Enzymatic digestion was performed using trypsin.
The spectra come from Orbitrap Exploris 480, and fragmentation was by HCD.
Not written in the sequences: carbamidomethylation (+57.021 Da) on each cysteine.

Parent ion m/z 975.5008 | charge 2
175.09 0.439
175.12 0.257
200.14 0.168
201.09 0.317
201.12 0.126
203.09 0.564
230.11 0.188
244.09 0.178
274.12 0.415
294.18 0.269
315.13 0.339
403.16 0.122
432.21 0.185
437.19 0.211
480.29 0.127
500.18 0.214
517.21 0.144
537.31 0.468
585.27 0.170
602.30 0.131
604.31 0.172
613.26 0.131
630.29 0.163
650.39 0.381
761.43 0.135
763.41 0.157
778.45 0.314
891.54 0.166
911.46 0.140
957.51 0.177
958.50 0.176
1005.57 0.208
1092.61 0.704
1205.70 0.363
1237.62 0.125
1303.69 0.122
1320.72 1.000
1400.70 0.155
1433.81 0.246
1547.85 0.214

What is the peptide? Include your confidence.
AMAENIDLSNIQLGSVFK
Assignment confidence: firm, 99%
Lower-ranked matches: nothing close

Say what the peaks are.
175.09 [a2]; 201.09 [int(AE)]; 201.12 [int(LS)]; 203.09 [b2]; 244.09 [int(EN)]; 274.12 [b3]; 294.18 [y2]; 315.13 [int(AEN)]; 403.16 [b4]; 480.29 [y4]; 500.18 [b5-NH3]; 517.21 [b5]; 537.31 [y5]; 602.30 [a6]; 613.26 [b6-NH3]; 630.29 [b6]; 650.39 [y6]; 761.43 [y7-NH3]; 778.45 [y7]; 891.54 [y8]; 1005.57 [y9]; 1092.61 [y10]; 1205.70 [y11]; 1303.69 [y12-NH3]; 1320.72 [y12]; 1433.81 [y13]; 1547.85 [y14]

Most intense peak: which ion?
Peak m/z 1320.72 -> y12: the last 12 residues (DLSNIQLGSVFK), charge 1+.

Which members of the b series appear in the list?
b2, b3, b4, b5 and b6.

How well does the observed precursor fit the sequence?
By calculation the m/z is 975.5037, which means an error of -3.0 ppm.